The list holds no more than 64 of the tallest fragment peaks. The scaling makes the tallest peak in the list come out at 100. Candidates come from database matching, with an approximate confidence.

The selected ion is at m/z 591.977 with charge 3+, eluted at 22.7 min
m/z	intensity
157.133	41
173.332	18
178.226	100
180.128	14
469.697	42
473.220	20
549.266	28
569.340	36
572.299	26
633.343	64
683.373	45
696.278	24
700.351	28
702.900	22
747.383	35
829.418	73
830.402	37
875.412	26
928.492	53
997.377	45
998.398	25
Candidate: KQSEVQEVVNPIM(+15.99)TR (0.90)
Elemental formula: C74H128N22O26S; Calculated monoisotopic mass: 1772.9091 Da; Share of listed intensity explained: 39%; Cleavages seen: 5 of 14; Protein: Heat shock protein 70-2 (HSP70-2, V9VFS4); Location: 602-616
Peak labels: 569.34 y5-64, 572.30 b5, 633.34 y5, 700.35 b6, 747.38 y6, 829.42 b7, 928.49 y8-17

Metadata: Species sampled: Pyropia haitanensis. Sample details: material: thalli; treatment: desiccation to 5% relative water content. Proteins were proteolysed with trypsin. Run on Orbitrap Fusion Lumos, fragmented with HCD.